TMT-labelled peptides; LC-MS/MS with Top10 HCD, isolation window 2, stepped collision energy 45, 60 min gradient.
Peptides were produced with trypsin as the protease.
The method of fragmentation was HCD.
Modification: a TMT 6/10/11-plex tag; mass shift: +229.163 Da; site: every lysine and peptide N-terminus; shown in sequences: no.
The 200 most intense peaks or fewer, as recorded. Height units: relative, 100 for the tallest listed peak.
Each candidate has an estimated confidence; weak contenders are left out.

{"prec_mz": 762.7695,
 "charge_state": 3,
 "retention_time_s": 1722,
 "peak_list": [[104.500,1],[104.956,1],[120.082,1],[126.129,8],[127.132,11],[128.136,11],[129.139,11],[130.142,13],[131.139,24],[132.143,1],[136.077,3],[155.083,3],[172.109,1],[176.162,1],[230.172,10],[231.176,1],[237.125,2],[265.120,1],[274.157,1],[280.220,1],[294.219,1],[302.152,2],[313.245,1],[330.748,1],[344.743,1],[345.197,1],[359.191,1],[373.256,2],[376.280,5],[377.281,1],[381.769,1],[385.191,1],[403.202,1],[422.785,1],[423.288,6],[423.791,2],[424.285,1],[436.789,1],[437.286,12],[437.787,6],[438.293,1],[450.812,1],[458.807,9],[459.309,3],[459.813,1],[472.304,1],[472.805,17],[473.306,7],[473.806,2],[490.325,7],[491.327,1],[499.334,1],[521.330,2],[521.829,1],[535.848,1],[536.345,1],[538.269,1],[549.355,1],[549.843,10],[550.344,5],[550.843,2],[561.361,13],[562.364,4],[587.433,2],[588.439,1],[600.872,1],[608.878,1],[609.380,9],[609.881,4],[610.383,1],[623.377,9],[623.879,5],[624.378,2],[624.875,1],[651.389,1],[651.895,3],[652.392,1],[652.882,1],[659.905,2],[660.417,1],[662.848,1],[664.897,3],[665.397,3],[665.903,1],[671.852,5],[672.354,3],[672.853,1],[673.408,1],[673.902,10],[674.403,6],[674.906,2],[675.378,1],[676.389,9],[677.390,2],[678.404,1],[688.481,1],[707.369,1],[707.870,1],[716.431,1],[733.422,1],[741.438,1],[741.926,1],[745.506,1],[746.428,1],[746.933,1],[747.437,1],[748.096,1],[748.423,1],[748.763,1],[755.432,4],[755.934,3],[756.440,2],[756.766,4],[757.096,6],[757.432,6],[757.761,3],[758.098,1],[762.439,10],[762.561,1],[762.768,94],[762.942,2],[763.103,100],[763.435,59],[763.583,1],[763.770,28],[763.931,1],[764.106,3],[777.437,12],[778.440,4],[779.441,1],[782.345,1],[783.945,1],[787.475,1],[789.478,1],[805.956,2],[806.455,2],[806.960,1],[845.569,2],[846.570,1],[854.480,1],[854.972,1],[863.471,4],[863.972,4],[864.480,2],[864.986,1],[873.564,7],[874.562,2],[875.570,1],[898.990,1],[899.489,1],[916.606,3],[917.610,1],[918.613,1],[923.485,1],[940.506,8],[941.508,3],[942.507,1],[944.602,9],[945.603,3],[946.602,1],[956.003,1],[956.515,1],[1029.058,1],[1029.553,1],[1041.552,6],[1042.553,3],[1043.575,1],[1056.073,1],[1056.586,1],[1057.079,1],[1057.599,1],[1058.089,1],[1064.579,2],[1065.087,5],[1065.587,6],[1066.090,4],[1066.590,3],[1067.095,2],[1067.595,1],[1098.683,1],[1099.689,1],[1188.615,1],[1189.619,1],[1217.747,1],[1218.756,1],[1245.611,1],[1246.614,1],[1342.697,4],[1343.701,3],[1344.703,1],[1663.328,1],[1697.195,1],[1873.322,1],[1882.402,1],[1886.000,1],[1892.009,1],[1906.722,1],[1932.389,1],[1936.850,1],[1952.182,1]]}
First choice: KTGQAPGFTYTDANK (confidence 0.99)
PTMs: only the fixed ones
Precursor error: +10.6 ppm
Bond coverage: 14 of 14
Peak assignments:
mz,ion
376.280,y1
490.325,y2
561.361,y3
676.389,y4
777.437,y5
940.506,y6
1041.552,y7
1188.615,y8
1342.697,y10
671.852,y10++
707.369,y11++
587.433,b1
294.219,b1++
688.481,b2
344.743,b2++
745.506,b3
373.256,b3++
873.564,b4
437.286,b4++
944.602,b5
472.805,b5++
521.330,b6++
1098.683,b7
549.843,b7++
623.377,b8++
673.902,b9++
755.432,b10++
805.956,b11++
863.471,b12++
898.990,b13++
923.485,y6-NH3
662.848,y10-H2O++
664.897,b9-H2O++
746.428,b10-H2O++
845.569,a4
916.606,a5
756.766,precursor-H2O+++
762.768,precursor+++
155.083,internal PG
237.125,internal TY-CO
265.120,internal TY
302.152,internal PGF
403.202,internal PGFT
120.082,imm(F)
136.077,imm(Y)
230.172,intact tag
126.129,tag reporter
127.132,tag reporter
128.136,tag reporter
129.139,tag reporter
130.142,tag reporter
131.139,tag reporter
132.143,tag reporter isotope
231.176,intact tag isotope
377.281,y1 isotope
437.787,b4++ isotope
473.306,b5++ isotope
473.806,b5++ 2nd isotope
491.327,y2 isotope
521.829,b6++ isotope
550.344,b7++ isotope
550.843,b7++ 2nd isotope
562.364,y3 isotope
588.439,b1 isotope
623.879,b8++ isotope
624.378,b8++ 2nd isotope
624.875,b8++ 3rd isotope
665.397,b9-H2O++ isotope
665.903,b9-H2O++ 2nd isotope
672.354,y10++ isotope
672.853,y10++ 2nd isotope
674.403,b9++ isotope
674.906,b9++ 2nd isotope
677.390,y4 isotope
707.870,y11++ isotope
746.933,b10-H2O++ isotope
747.437,b10-H2O++ 2nd isotope
755.934,b10++ isotope
756.440,b10++ 2nd isotope
757.096,precursor-H2O+++ isotope
757.432,precursor-H2O+++ 2nd isotope
757.761,precursor-H2O+++ 3rd isotope
763.103,precursor+++ isotope
763.435,precursor+++ 2nd isotope
763.770,precursor+++ 3rd isotope
778.440,y5 isotope
779.441,y5 2nd isotope
806.455,b11++ isotope
806.960,b11++ 2nd isotope
846.570,a4 isotope
863.972,b12++ isotope
864.480,b12++ 2nd isotope
864.986,b12++ 3rd isotope
874.562,b4 isotope
875.570,b4 2nd isotope
899.489,b13++ isotope
917.610,a5 isotope
918.613,a5 2nd isotope
941.508,y6 isotope
942.507,y6 2nd isotope
945.603,b5 isotope
946.602,b5 2nd isotope
1042.553,y7 isotope
1099.689,b7 isotope
1189.619,y8 isotope
1343.701,y10 isotope
1344.703,y10 2nd isotope